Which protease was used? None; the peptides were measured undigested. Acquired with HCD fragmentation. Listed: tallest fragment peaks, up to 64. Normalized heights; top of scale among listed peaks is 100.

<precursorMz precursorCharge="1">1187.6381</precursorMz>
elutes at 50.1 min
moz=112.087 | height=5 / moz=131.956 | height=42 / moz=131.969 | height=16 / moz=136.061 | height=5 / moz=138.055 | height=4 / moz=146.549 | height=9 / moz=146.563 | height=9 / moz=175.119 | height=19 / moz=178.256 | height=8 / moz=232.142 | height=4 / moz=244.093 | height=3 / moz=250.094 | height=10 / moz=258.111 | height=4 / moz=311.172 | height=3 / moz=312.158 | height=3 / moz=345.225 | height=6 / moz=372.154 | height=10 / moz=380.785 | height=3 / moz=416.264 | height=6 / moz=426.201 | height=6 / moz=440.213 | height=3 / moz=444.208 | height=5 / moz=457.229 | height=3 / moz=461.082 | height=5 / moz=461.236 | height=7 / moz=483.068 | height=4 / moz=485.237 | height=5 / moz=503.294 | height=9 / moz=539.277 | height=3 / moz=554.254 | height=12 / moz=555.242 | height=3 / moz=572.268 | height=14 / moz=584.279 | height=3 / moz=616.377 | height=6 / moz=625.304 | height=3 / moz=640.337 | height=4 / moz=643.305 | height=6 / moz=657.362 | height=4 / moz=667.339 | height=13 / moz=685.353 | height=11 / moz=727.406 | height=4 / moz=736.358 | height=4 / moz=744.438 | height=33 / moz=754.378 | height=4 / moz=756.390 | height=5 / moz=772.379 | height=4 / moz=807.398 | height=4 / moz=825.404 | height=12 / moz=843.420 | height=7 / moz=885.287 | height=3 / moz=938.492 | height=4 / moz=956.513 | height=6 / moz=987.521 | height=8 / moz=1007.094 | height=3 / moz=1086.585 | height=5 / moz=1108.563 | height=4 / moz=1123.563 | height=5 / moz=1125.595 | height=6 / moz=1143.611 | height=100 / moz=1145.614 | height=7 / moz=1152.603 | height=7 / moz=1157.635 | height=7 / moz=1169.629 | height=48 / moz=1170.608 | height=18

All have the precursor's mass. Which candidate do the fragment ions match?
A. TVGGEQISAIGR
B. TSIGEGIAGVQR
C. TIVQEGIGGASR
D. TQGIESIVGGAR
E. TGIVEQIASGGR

Candidate A: TVGGEQISAIGR.

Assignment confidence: 0.99
Fragment ions: y1+ (175.12), y2+ (232.14), y3+ (345.23), y4+ (416.26), y5+ (503.29), y6+ (616.38), y7+ (744.44), y10+ (987.52), y11+ (1086.59), b5+ (444.21), b6+ (572.27), b7+ (685.35), b8+ (772.38), b9+ (843.42), b10+ (956.51), y7-NH3+ (727.41), b6-H2O+ (554.25), b6-NH3+ (555.24), b7-H2O+ (667.34), b8-H2O+ (754.38), b9-H2O+ (825.40), b10-H2O+ (938.49), parent-H2O+ (1169.63), parent-NH3+ (1170.61), internal-GGE (244.09), internal-GGEQ (372.15), imm. R-NH3 (112.09)